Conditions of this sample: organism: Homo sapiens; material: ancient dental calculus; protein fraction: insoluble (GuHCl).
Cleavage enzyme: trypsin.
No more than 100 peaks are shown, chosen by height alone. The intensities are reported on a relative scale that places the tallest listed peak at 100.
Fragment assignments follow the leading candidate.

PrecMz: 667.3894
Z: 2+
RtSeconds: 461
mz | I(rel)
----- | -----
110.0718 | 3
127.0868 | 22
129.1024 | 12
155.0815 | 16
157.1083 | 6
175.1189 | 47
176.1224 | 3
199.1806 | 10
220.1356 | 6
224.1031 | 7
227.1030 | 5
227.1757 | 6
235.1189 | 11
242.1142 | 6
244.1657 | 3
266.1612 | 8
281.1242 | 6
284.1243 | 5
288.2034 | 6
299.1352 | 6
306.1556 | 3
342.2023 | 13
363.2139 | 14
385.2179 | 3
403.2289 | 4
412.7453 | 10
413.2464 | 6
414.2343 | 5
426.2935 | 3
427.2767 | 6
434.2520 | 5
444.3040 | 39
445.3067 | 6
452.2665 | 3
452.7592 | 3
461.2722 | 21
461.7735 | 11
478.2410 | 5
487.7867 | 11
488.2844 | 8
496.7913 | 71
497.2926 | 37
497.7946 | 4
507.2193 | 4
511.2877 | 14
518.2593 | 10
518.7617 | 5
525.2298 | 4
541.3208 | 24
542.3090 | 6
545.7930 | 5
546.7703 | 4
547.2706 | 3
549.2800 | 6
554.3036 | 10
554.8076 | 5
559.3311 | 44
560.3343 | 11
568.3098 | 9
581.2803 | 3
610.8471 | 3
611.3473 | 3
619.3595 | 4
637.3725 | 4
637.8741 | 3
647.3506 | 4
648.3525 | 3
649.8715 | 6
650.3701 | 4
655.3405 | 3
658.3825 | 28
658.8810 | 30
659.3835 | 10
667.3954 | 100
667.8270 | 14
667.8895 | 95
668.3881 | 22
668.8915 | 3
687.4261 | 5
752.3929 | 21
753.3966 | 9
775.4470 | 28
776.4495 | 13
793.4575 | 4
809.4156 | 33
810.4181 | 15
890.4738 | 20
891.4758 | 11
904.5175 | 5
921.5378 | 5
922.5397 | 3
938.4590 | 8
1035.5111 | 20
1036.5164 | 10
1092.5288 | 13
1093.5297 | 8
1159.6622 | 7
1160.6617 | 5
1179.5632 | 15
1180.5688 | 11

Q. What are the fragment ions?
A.
y8++	496.7913
y1	175.1189
y4	559.3311
y3	444.3040
y8++ iso1	497.2926
precursor-NH3++	658.8810
b7	775.4470
precursor-H2O++	658.3825
y4-H2O	541.3208
y7++	461.2722
b8	890.4738
internal PHK	363.2139
b3	342.2023
b7 iso1	776.4495
y4 iso1	560.3343
internal PH	235.1189
y7++ iso1	461.7735
y8-H2O++	487.7867
b8 iso1	891.4758
precursor-NH3++ iso1	659.3835
a2	199.1806
y6++	412.7453
y9++	554.3036
internal HK	266.1612
y8-H2O++ iso1	488.2844
b10	1159.6622
y4-NH3	542.3090
y3-NH3	427.2767
y3 iso1	445.3067
b2	227.1757
y1-H2O	157.1083
y6++ iso1	413.2464
y9-NH3++	545.7930
internal APHK	434.2520
y9++ iso1	554.8076
internal DAP	284.1243
y7	921.5378
y7-NH3	904.5175
b10 iso1	1160.6617
y5	687.4261
internal PHKD	478.2410
b6	647.3506
a6	619.3595
y8++ iso2	497.7946
y1 iso1	176.1224
internal APH	306.1556
y7-NH3++	452.7592
y10++	610.8471
y7-H2O++	452.2665
y7 iso1	922.5397
y10++ iso1	611.3473
b6 iso1	648.3525
y3-H2O	426.2935
imm. H	110.0718
internal DLR	385.2179

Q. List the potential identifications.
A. ILDAPHKDLRR (prob. 0.99)

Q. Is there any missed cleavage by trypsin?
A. 2 missed, following K7 and R10.